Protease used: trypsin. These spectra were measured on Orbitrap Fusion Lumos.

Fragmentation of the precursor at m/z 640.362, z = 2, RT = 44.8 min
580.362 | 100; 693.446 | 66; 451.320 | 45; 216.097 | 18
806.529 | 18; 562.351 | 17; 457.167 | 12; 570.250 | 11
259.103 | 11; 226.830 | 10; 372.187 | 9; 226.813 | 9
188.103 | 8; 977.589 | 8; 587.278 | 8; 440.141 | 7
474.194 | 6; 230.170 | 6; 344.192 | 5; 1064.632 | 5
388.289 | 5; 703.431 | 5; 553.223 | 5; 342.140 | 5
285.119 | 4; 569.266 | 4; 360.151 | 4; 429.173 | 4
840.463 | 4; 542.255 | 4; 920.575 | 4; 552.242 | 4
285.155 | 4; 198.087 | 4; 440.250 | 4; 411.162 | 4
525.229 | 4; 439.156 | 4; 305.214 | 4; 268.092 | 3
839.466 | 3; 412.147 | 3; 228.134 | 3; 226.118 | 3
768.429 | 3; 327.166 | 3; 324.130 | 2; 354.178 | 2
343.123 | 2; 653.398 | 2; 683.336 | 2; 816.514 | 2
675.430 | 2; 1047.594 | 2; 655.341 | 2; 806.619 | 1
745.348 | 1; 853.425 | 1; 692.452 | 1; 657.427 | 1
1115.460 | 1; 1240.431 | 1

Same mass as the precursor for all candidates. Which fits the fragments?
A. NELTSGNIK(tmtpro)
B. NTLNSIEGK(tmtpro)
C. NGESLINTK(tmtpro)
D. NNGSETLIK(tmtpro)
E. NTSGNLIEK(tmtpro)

Result: E, NTSGNLIEK(tmtpro). Count of matched b and y ions: 1 for A, 3 for B, 1 for C, 1 for D and 11 for E.

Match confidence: firm
Interpreted peaks: a2 at 188.103; b2-H2O at 198.087; b2 at 216.097; internal NL at 228.134; internal SGN at 259.103; b3-H2O at 285.119; internal GNL at 285.155; whole tag at 305.214; b4-H2O at 342.140; b4-NH3 at 343.123; b4 at 360.151; internal SGNL at 372.187; y1 at 451.320; b5-NH3 at 457.167; b5 at 474.194; y2-H2O at 562.351; b6-H2O at 569.266; b6-NH3 at 570.250; y2 at 580.362; b6 at 587.278; y3-H2O at 675.430; b7-NH3 at 683.336; y3 at 693.446; y4 at 806.529; y5 at 920.575; y6 at 977.589; y7-NH3 at 1047.594; y7 at 1064.632